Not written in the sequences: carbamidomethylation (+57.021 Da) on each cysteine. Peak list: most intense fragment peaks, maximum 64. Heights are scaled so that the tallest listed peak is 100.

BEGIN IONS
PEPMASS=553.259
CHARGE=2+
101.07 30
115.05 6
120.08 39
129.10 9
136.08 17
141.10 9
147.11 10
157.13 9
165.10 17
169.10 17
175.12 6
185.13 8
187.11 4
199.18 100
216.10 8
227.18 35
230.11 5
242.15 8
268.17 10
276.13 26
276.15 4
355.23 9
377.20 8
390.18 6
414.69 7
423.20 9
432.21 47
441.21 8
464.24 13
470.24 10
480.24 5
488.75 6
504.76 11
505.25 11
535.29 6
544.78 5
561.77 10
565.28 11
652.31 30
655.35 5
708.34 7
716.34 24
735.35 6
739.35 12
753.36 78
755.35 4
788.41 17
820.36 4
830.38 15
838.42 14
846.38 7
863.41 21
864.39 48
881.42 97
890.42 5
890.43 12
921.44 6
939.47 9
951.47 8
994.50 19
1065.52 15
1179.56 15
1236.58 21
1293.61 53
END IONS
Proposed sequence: FQNPNPNM(ox)K [90%]
Mods: oxidation on M8 | Intensity explained: 15% | Cleavages seen: 4 of 8 | Measured neutral mass: 1104.503 Da | Residues whose order the peaks leave open: F1-Q2, P4-N5, P6-M8
Ions assigned: 120.08 -> F immonium, 101.07 -> Q immonium, 276.13 -> b2, 716.34 -> y6, 830.38 -> y7, 505.25 -> y4, 147.11 -> y1, 129.10 -> y1-18, 390.18 -> b3

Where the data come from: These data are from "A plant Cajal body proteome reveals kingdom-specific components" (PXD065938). Taxon: Nicotiana benthamiana. The sample: material: leaf nuclear fractions and isolated Cajal bodies; extract: fluorescence-activated sorted nuclei and particles, crosslink reversed; method: label-free, Orbitrap Exploris 480, top20 HCD; pooled peak list. Protease used: trypsin. Multiply charged fragments may be listed at their singly charged m/z, since the data were charge-deconvoluted.